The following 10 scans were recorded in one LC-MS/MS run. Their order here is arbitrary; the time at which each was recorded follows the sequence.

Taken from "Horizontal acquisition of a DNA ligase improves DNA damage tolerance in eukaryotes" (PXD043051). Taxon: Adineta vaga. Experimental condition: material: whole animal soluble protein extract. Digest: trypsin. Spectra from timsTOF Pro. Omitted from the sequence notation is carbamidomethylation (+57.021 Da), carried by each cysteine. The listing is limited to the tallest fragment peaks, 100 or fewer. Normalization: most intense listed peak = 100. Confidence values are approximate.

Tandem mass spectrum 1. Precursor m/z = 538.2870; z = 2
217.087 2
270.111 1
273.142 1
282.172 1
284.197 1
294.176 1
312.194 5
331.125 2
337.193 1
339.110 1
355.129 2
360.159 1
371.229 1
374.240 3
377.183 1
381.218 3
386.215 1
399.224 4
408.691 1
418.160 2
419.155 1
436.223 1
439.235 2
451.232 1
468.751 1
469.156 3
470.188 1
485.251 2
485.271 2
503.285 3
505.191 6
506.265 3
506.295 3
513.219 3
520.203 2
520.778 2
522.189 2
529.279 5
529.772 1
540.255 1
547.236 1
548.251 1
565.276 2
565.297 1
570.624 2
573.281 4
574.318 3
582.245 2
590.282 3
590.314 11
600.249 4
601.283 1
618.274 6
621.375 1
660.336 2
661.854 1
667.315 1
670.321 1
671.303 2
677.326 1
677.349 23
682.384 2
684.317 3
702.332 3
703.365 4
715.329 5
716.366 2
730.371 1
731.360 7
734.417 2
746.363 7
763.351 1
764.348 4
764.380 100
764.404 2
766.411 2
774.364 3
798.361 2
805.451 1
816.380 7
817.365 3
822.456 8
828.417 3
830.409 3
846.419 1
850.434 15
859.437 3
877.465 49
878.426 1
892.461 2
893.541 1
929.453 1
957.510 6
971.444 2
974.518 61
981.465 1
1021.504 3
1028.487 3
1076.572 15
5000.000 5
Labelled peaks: {"374.240": "y3", "503.285": "y4", "590.314": "y5", "677.349": "y6", "764.380": "y7", "877.465": "y8", "439.235": "y8²⁺", "974.518": "y9", "312.194": "b3", "399.224": "b4", "702.332": "b7", "816.380": "b8", "929.453": "b9", "485.271": "y4-H2O", "746.363": "y7-H2O", "381.218": "b4-H2O", "684.317": "b7-H2O", "798.361": "b8-H2O", "284.197": "a3", "371.229": "a4", "529.279": "prec-H2O²⁺", "529.772": "prec-NH3²⁺", "331.125": "SEN internal", "418.160": "SSEN internal", "601.283": "PLSSSE internal"}
Candidate: TPLSSSENIK
Estimated probability: 0.99
Alternative assignments: none in contention
Recorded at 17.7 min

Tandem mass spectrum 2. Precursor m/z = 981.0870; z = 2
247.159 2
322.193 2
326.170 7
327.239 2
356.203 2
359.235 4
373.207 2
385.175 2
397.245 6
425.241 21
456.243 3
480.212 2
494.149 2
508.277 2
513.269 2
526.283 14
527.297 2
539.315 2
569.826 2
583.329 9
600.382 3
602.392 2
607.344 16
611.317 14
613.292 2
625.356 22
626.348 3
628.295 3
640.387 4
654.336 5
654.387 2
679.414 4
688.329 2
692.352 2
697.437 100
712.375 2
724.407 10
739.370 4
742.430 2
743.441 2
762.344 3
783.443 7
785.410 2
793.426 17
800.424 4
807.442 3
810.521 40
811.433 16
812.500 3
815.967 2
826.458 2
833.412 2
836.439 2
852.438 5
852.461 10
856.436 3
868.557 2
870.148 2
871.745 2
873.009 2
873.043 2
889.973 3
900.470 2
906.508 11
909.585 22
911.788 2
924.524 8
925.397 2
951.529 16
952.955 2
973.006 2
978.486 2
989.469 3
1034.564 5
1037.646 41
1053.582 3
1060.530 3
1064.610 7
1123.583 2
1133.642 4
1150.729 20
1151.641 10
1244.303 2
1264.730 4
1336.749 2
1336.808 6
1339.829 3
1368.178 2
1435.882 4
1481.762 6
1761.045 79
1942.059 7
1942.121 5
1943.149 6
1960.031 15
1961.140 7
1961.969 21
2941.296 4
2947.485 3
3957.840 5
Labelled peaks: {"359.235": "y3", "600.382": "y5", "697.437": "y6", "810.521": "y7", "909.585": "y8", "1037.646": "y9", "1150.729": "y10", "1336.808": "y11", "1435.882": "y12", "1761.045": "y15", "397.245": "b4", "526.283": "b5", "625.356": "b6", "811.433": "b7", "924.524": "b8", "1151.641": "b10", "1264.730": "b11", "508.277": "b5-H2O", "607.344": "b6-H2O", "793.426": "b7-H2O", "906.508": "b8-H2O", "1034.564": "b9-H2O", "1133.642": "b10-H2O", "783.443": "a7", "326.170": "PVE internal", "425.241": "VPVE internal", "527.297": "VWLQ internal", "611.317": "PVEVW internal", "724.407": "PVEVWL internal"}
Candidate: TVPVEVWLQVLPQLIAR
Estimated probability: 0.99
Alternative assignments: none in contention
Recorded at 99.8 min

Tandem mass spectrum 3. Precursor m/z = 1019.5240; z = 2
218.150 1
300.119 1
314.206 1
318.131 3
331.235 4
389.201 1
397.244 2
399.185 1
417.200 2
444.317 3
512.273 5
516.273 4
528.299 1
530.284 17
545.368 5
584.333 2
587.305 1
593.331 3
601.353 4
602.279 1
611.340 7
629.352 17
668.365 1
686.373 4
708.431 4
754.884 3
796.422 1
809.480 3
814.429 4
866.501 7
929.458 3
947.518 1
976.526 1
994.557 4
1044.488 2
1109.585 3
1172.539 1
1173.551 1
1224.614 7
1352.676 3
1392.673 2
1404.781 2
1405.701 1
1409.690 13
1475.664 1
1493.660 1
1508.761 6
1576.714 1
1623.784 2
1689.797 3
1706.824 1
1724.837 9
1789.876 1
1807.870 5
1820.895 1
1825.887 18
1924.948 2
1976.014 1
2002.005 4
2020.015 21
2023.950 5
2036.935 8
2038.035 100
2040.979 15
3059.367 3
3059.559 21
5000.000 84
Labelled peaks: {"218.150": "y2", "331.235": "y3", "444.317": "y4", "545.368": "y5", "708.431": "y6", "809.480": "y7", "866.501": "y8", "994.557": "y9", "1109.585": "y10", "1224.614": "y11", "1352.676": "y12", "1409.690": "y13", "1508.761": "y14", "754.884": "y14²⁺", "1623.784": "y15", "1724.837": "y16", "1825.887": "y17", "1924.948": "y18", "314.206": "b3", "530.284": "b5", "629.352": "b6", "686.373": "b7", "814.429": "b8", "929.458": "b9", "1044.488": "b10", "1172.539": "b11", "1820.895": "b17", "1392.673": "y13-NH3", "1706.824": "y16-H2O", "1807.870": "y17-H2O", "397.244": "b4-H2O", "512.273": "b5-H2O", "611.340": "b6-H2O", "668.365": "b7-H2O", "796.422": "b8-H2O", "1475.664": "b14-H2O", "1576.714": "b15-H2O", "1689.797": "b16-H2O", "601.353": "a6", "2038.035": "prec", "300.119": "TTD-H2O internal", "318.131": "TTD internal", "417.200": "VTTD internal", "1173.551": "b11 13C"}
Candidate: LVTTDVGQDDQGTYTLIAK
Estimated probability: 0.99
Alternative assignments: none in contention
Recorded at 57.8 min

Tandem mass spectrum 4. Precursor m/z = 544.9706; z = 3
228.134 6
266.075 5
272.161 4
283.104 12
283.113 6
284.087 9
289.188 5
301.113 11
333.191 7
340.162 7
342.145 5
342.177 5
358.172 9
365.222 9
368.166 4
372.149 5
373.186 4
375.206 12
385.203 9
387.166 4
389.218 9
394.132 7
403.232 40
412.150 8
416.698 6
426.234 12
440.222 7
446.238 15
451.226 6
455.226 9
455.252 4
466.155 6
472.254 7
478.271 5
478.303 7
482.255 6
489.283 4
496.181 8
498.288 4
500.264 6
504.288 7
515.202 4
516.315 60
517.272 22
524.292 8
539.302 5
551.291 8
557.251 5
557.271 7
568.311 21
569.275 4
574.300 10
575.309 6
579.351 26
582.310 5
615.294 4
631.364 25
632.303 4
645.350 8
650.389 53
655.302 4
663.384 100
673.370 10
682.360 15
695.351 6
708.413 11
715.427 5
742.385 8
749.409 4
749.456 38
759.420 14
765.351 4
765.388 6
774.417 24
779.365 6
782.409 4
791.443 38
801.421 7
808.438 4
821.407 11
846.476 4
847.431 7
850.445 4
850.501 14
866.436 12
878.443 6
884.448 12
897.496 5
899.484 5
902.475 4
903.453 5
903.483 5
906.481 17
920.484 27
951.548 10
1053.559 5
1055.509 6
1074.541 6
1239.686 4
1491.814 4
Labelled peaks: {"365.222": "y3", "478.303": "y4", "579.351": "y5", "650.389": "y6", "749.456": "y7", "850.501": "y8", "951.548": "y9", "358.172": "b3", "455.226": "b4", "568.311": "b5", "682.360": "b6", "884.448": "b8", "524.292": "y10-H2O²⁺", "340.162": "b3-H2O", "765.388": "b7-H2O", "866.436": "b8-H2O", "539.302": "prec-NH3³⁺", "272.161": "TVA internal", "426.234": "PINT internal"}
Candidate: NKDPINTTVATLFAK
Estimated probability: 0.99
Alternative assignments: none in contention
Recorded at 61.6 min

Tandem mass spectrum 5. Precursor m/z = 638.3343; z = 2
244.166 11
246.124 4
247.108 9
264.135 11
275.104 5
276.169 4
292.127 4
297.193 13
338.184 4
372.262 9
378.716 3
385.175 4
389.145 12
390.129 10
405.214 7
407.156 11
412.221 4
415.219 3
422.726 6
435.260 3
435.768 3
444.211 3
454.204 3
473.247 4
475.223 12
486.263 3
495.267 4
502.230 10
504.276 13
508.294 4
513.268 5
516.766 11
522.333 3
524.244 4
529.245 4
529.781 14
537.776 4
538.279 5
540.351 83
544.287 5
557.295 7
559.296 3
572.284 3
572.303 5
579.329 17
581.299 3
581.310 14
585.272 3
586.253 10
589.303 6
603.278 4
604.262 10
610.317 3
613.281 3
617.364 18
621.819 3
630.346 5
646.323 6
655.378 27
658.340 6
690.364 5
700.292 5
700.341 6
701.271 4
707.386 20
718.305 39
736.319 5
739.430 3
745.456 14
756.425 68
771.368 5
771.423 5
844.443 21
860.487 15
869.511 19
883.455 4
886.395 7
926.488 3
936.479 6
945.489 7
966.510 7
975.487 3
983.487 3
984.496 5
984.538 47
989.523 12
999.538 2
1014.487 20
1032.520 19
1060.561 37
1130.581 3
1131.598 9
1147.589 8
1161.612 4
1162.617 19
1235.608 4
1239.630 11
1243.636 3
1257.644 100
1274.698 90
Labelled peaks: {"244.166": "y2", "372.262": "y3", "540.351": "y5", "655.378": "y6", "756.425": "y7", "378.716": "y7²⁺", "869.511": "y8", "435.260": "y8²⁺", "984.538": "y9", "1147.589": "y10", "292.127": "b2", "407.156": "b3", "736.319": "b6", "1130.581": "y10-NH3", "275.104": "b2-NH3", "389.145": "b3-H2O", "390.129": "b3-NH3", "502.230": "b4-H2O", "603.278": "b5-H2O", "604.262": "b5-NH3", "718.305": "b6-H2O", "886.395": "b8-H2O", "1014.487": "b9-H2O", "264.135": "a2", "297.193": "PAK internal", "385.175": "TDPA internal", "412.221": "DPAK internal"}
Candidate: QYDITDPAKPK
Estimated probability: 0.99
Alternative assignments: none in contention
Apparently also in the isolation window: ITAEDKIVETR (2+, m/z 637.85): y2 276.169, b4 415.219, y4 504.276, y5 617.364, b6 658.340, y6 745.456, b7 771.423, y7 860.487, y8 989.523, b9 999.538, y9 1060.561, y10 1161.612
Recorded at 23.0 min

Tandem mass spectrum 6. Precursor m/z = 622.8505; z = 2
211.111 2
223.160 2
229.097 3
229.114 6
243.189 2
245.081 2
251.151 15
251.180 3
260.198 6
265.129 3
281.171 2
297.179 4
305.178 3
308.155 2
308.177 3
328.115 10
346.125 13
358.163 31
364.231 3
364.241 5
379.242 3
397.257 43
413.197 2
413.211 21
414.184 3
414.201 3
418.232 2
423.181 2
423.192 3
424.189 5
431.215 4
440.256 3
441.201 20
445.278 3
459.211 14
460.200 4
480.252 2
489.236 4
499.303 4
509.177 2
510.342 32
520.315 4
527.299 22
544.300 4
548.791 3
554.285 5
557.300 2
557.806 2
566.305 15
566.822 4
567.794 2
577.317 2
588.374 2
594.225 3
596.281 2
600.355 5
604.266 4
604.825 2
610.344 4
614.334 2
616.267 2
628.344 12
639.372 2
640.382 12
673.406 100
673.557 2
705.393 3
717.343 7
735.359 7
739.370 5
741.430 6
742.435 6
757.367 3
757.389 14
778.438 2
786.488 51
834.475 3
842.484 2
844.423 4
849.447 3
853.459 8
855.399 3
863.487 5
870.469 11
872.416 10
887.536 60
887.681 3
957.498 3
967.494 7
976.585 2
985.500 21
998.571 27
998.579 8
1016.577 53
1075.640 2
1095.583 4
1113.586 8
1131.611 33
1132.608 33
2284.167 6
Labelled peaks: {"260.198": "y2", "397.257": "y3", "510.342": "y4", "673.406": "y5", "786.488": "y6", "887.536": "y7", "1016.577": "y8", "1131.611": "y9", "566.305": "y9²⁺", "358.163": "b3", "459.211": "b4", "735.359": "b6", "985.500": "b8", "998.571": "y8-H2O", "1113.586": "y9-H2O", "557.300": "y9-H2O²⁺", "211.111": "b2-H2O", "441.201": "b4-H2O", "554.285": "b5-H2O", "717.343": "b6-H2O", "967.494": "b8-H2O", "431.215": "a4", "614.334": "prec-NH3²⁺", "251.151": "LH internal", "328.115": "DET-H2O internal", "346.125": "DET internal", "527.299": "IYLH internal", "557.806": "y9-H2O²⁺ 13C", "1132.608": "y9 13C"}
Candidate: IDETIYLHLK
Estimated probability: 0.99
Alternative assignments: none in contention
Recorded at 49.2 min

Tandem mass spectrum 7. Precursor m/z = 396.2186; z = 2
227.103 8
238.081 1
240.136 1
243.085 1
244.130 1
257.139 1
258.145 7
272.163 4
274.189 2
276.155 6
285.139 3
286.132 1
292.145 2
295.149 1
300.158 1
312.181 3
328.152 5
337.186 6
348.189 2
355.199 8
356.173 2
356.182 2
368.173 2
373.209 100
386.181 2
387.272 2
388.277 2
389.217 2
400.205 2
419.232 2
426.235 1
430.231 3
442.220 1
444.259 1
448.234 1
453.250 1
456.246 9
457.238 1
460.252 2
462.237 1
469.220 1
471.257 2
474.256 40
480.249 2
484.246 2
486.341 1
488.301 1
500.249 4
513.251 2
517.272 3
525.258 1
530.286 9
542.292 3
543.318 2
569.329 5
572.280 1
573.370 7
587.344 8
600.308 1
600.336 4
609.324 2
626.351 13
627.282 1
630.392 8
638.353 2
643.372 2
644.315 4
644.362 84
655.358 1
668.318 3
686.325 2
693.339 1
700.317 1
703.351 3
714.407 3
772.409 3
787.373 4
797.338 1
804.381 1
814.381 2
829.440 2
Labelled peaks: {"276.155": "y2", "373.209": "y3", "474.256": "y4", "587.344": "y5", "644.362": "y6", "419.232": "b4", "258.145": "y2-H2O", "355.199": "y3-H2O", "356.182": "y3-NH3", "456.246": "y4-H2O", "457.238": "y4-NH3", "569.329": "y5-H2O", "626.351": "y6-H2O", "227.103": "PE internal", "272.163": "GLT internal", "328.152": "TPE internal"}
Candidate: FGLTPEK
Estimated probability: 0.99
Alternative assignments: none in contention
Recorded at 24.9 min

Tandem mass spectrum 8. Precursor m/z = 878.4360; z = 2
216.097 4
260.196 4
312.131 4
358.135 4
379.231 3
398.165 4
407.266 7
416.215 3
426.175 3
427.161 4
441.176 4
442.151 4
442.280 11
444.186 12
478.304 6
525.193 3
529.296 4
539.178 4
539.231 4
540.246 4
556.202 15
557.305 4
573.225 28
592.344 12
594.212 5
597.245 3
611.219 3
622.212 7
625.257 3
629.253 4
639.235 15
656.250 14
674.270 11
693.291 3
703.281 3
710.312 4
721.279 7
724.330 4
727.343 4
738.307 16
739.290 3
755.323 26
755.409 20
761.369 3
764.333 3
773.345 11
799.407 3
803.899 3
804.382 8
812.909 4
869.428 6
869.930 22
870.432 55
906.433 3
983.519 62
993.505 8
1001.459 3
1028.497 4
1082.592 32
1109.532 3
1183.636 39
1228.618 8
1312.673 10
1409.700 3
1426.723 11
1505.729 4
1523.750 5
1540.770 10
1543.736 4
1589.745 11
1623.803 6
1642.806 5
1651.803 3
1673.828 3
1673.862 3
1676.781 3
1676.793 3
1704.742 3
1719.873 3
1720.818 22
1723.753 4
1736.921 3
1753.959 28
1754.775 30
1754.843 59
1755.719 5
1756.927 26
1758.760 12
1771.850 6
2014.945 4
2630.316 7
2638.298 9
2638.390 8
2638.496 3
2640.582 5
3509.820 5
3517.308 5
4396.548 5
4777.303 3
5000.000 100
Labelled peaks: {"260.196": "y2", "407.266": "y3", "478.304": "y4", "592.344": "y5", "755.409": "y6", "870.432": "y7", "983.519": "y8", "1082.592": "y9", "1183.636": "y10", "1312.673": "y11", "1426.723": "y12", "1540.770": "y13", "216.097": "b2", "444.186": "b4", "573.225": "b5", "674.270": "b6", "773.345": "b7", "1001.459": "b9", "1409.700": "y12-NH3", "1523.750": "y13-NH3", "1623.803": "y14-H2O", "812.909": "y14-NH3²⁺", "312.131": "b3-H2O", "426.175": "b4-H2O", "427.161": "b4-NH3", "556.202": "b5-NH3", "755.323": "b7-H2O", "869.428": "prec-H2O²⁺", "869.930": "prec-NH3²⁺", "358.135": "NNE internal"}
Candidate: NTNNETVIDYNAFLK
Estimated probability: 0.99
Alternative assignments: none in contention
Recorded at 66.8 min

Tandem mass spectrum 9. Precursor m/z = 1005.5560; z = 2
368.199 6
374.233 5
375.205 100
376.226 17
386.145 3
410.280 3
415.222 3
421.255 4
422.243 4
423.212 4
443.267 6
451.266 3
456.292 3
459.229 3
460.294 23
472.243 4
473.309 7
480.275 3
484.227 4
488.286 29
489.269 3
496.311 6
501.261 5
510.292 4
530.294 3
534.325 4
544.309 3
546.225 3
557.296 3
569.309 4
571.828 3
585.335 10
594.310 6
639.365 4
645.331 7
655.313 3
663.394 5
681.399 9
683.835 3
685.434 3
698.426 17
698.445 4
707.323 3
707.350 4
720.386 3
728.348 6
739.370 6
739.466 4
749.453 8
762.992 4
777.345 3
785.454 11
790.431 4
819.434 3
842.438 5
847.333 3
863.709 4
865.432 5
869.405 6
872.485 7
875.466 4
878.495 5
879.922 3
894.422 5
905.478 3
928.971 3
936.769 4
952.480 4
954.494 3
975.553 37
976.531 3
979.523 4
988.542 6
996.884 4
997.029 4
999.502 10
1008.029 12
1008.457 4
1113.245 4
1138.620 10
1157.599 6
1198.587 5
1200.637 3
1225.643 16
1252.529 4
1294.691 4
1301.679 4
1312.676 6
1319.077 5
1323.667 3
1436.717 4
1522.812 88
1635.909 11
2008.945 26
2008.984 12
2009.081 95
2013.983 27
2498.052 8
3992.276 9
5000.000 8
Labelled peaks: {"374.233": "y3", "473.309": "y4", "749.453": "y6", "878.495": "y7", "975.553": "y8", "1138.620": "y9", "1225.643": "y10", "1312.676": "y11", "1522.812": "y13", "1635.909": "y14", "875.466": "y15²⁺", "375.205": "b3", "488.286": "b4", "585.335": "b5", "698.426": "b6", "785.454": "b7", "872.485": "b8", "1294.691": "y11-H2O", "681.399": "b6-NH3", "460.294": "a4", "997.029": "prec-NH3²⁺"}
Candidate: LFNLPISSYPELYVVQK
Estimated probability: 0.99
Alternative assignments: none in contention
Recorded at 89.1 min

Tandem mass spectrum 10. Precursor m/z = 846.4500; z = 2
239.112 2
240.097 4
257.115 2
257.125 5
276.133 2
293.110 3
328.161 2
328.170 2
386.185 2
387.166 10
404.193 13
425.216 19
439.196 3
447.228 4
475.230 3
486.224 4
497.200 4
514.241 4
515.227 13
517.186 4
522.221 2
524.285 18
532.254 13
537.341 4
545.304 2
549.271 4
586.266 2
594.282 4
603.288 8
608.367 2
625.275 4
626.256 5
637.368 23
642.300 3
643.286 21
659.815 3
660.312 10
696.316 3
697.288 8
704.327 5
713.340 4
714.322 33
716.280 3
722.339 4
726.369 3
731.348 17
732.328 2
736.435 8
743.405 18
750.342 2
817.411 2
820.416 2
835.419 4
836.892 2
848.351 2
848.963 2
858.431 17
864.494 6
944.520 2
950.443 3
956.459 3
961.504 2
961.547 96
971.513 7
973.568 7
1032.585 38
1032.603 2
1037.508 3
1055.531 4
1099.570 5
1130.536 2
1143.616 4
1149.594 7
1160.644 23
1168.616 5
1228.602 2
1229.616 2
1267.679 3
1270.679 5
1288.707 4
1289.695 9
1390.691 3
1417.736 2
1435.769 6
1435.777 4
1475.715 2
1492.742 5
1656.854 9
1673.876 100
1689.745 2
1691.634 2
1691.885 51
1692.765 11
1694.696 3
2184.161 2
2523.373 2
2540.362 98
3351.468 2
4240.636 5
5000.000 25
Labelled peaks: {"425.216": "y3", "524.285": "y4", "637.368": "y5", "736.435": "y6", "864.494": "y7", "961.547": "y8", "1032.585": "y9", "1160.644": "y10", "1288.707": "y11", "1435.769": "y12", "257.125": "b2", "404.193": "b3", "532.254": "b4", "660.312": "b5", "731.348": "b6", "956.459": "b8", "1055.531": "b9", "1168.616": "b10", "1267.679": "b11", "944.520": "y8-NH3", "1143.616": "y10-NH3", "239.112": "b2-H2O", "240.097": "b2-NH3", "386.185": "b3-H2O", "387.166": "b3-NH3", "514.241": "b4-H2O", "515.227": "b4-NH3", "642.300": "b5-H2O", "643.286": "b5-NH3", "713.340": "b6-H2O", "714.322": "b6-NH3", "1037.508": "b9-H2O", "1691.885": "prec", "276.133": "QF internal", "328.161": "QQA internal", "475.230": "FQQA internal", "537.341": "PQVIV internal"}
Candidate: QQFQQAPQVIVSYR
Estimated probability: 0.99
Alternative assignments: none in contention
Recorded at 49.0 min